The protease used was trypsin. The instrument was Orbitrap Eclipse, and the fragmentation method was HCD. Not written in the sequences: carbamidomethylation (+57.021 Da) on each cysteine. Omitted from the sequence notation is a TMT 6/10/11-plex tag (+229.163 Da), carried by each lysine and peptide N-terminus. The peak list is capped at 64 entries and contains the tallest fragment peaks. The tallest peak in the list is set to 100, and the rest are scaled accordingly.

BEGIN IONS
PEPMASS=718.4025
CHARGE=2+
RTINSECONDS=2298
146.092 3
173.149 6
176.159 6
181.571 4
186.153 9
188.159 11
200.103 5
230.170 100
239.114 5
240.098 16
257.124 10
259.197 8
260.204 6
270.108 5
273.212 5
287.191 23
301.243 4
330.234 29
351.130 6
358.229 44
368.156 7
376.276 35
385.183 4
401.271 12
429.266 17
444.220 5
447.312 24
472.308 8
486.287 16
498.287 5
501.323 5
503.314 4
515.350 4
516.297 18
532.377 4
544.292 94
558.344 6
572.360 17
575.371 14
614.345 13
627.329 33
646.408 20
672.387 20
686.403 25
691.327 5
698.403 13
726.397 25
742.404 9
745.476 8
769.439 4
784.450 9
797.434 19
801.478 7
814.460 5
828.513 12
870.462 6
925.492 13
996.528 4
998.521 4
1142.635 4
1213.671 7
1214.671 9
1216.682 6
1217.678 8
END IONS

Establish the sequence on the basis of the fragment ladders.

The neutral mass is 1434.790 Da for the 2+ precursor at m/z 718.4025.

Reading from the C-terminal end, the y series starts at water plus a proton (19.018):
y1 376.276: +357.258 = K(+229.16)
y2 447.312: +71.036 = A
y3 575.371: +128.059 = Q
y4 646.408: +71.037 = A
y5 745.476: +99.068 = V
From the end of the y ladder to the whole peptide (MH+): 690.32 = unidentified residues

b ions read from the N-terminal end; the starting point is a proton (1.007):
b1 287.191: +286.184 = G with the terminal +229.16
b2 358.229: +71.038 = A
b3 429.266: +71.037 = A
b4 544.292: +115.026 = D
b5 691.327: +147.035 = M(+15.99)

Peptide matched to the spectrum: GAADM(ox)VAQAK, computed mass 1434.791 Da.

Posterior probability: 99%
Peak assignments: 376.276 = y(1), 447.312 = y(2), 575.371 = y(3), 646.408 = y(4), 745.476 = y(5), 287.191 = b(1), 358.229 = b(2), 429.266 = b(3), 544.292 = b(4), 691.327 = b(5), 558.344 = y(3)-NH3, 828.513 = y(6)-CH4SO, 627.329 = b(5)-CH4SO, 726.397 = b(6)-CH4SO, 797.434 = b(7)-CH4SO, 925.492 = b(8)-CH4SO, 996.528 = b(9)-CH4SO, 259.197 = a(1), 330.234 = a(2), 401.271 = a(3), 516.297 = a(4), 686.403 = p-CH4SO++, 230.170 = tag ion